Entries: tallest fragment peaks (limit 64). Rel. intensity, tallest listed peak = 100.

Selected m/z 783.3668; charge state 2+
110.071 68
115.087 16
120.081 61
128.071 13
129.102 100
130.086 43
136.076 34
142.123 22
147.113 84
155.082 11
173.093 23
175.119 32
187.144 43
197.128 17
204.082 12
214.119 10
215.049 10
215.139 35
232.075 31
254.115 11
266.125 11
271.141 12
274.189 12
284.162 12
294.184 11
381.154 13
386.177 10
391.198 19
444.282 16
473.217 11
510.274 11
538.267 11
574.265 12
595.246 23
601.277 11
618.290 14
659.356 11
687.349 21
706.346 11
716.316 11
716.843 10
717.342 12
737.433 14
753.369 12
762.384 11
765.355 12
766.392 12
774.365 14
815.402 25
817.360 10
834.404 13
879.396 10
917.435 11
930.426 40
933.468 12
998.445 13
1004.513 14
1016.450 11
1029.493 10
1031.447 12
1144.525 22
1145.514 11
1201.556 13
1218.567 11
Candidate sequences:
1. ITSTFHQDVDGW(diox)K	probable, 90%
Modified residues: dioxidation on W12
Bonds covered: 9 of 12
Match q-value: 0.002
Measured neutral mass: 1564.719 Da
Residues the ladder does not order: I1-T2, S3-F5
Fragment annotation: 147.113 is y1, 879.396 is y7, 1016.450 is y8, 215.139 is b2, 687.349 is b6, 815.402 is b7, 930.426 is b8, 1029.493 is b9, 1144.525 is b10, 1201.556 is b11, 601.277 is b11^2, 129.102 is y1-H2O, 130.086 is y1-NH3, 618.290 is y5-H2O, 998.445 is y8-H2O, 1145.514 is y9-H2O, 197.128 is b2-H2O, 284.162 is b3-H2O, 187.144 is a2, 659.356 is a6, 774.365 is precursor-H2O^2, 266.125 is int(HQ), 381.154 is int(HQD), 473.217 is int(STFH), 110.071 is immonium H, 120.081 is immonium F

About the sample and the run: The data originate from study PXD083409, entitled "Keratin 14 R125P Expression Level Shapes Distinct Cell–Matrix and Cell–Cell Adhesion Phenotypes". Sample from Homo sapiens. Sample conditions: material: integrin adhesion complexes from keratinocytes; time: 72 h culture; extract: DTBP-crosslinked integrin adhesion complex isolation, in-gel trypsin digestion. The digest was prepared with trypsin. The data come from Q Exactive HF.